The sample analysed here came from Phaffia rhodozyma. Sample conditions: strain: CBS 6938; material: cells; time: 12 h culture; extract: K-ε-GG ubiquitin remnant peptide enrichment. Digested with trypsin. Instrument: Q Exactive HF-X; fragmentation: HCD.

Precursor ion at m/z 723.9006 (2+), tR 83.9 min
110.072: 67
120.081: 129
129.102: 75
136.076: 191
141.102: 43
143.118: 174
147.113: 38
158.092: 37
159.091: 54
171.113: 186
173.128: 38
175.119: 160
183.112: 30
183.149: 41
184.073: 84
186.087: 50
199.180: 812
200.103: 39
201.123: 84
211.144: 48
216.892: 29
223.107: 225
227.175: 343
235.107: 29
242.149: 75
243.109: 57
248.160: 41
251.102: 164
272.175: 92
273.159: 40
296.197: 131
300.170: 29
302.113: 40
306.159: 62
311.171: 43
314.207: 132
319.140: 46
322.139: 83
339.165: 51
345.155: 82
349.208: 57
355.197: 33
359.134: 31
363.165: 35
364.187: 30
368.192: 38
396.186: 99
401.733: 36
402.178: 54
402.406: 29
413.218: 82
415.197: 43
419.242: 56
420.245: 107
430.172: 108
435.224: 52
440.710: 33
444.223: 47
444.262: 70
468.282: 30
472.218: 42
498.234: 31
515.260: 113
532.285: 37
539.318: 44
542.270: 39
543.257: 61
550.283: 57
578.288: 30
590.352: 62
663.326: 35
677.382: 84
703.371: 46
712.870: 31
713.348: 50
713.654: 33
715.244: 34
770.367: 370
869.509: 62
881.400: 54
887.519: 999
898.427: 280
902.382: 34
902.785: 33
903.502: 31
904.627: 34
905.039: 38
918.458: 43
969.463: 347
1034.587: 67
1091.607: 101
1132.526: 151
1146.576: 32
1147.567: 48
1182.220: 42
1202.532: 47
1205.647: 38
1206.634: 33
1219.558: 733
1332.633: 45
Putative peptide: GLANGFPLSGIATTK, very strong, 99%
Modifications: none; Chemical formula: C65H107N17O20; Theoretical neutral mass: 1445.7878 Da; Backbone bonds with an ion: 11 of 14; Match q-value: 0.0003; Protein's organism: Phaffia rhodozyma; Observed mass: 1445.787 Da; Residues whose order the peaks leave open: G1-L2, P7-L8, G10-I11
Peak annotations: 887.52 y9+ | 171.11 b2+ | 143.12 a2+ | 120.08 immonium F | 420.25 y4+ | 1091.61 y11+ | 396.19 b5-NH3+ | 677.38 y7+ | 413.22 b5+ | 129.10 y1-H2O+ | 242.15 b3+ | 444.26 y9++ | 1034.59 y10+ | 590.35 y6+ | 869.51 y9-H2O+ | 543.26 b6-NH3+ | 243.11 ANG internal | 349.21 y3+ | 339.17 b4-NH3+ | 319.14 NGF internal | 539.32 PLSGIA internal | 248.16 y2+ | 542.27 b6-H2O+ | 147.11 y1+ | 1205.65 y12+ | 355.20 PLSG internal | 468.28 PLSGI internal
Looks chimeric with: IISYAQGYMLMR, charge 2, m/z 723.37; its peaks: 175.12 y1+ | 227.18 b2+ | 306.16 y2+ | 314.21 b3+ | 419.24 y3+ | 550.28 y4+ | 713.35 y5+ | 770.37 y6+ | 898.43 y7+ | 969.46 y8+ | 1132.53 y9+ | 1219.56 y10+